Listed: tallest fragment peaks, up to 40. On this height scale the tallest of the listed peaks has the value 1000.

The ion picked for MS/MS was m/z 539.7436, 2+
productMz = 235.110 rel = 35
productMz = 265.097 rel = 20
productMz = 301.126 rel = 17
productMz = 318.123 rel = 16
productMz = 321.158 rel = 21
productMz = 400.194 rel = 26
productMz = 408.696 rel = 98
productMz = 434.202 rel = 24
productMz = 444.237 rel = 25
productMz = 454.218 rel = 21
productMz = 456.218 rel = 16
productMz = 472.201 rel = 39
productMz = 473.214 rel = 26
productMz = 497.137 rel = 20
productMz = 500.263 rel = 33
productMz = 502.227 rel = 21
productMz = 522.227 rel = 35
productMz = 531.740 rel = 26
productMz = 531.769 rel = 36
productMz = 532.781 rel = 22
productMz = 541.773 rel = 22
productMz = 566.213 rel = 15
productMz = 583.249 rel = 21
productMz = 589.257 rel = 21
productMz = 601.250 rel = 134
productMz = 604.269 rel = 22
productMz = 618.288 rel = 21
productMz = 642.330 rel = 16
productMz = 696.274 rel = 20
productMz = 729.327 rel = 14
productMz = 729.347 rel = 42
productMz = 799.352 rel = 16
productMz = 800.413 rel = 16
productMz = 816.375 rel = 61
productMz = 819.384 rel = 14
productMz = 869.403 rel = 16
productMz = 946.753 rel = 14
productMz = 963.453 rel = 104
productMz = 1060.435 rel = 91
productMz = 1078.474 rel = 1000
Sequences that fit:
1. DFSKEHC[Carbamidomethyl]R - probable, 90%
PTMs: carbamidomethylation on C7; Chemical formula: C44H67N15O15S; Precursor mass error: +6.0 ppm; Share of listed intensity explained: 72%; Species: Caulobacter vibrioides
Assignments: 235.110 (a2) | 301.126 (y4(2+)) | 318.123 (y2-17) | 408.696 (y6(2+)) | 472.201 (y3) | 473.214 (y7-18(2+)) | 583.249 (y4-18) | 589.257 (b5-18) | 601.250 (y4) | 729.347 (y5) | 799.352 (y6-17) | 816.375 (y6) | 963.453 (y7) | 1078.474 (precursor)

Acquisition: The sample was obtained from Caulobacter vibrioides NA1000. Recorded for this sample: strain: NA1000; medium: PYE. Protease for the digest: trypsin. Mass spectrometer: timsTOF Pro.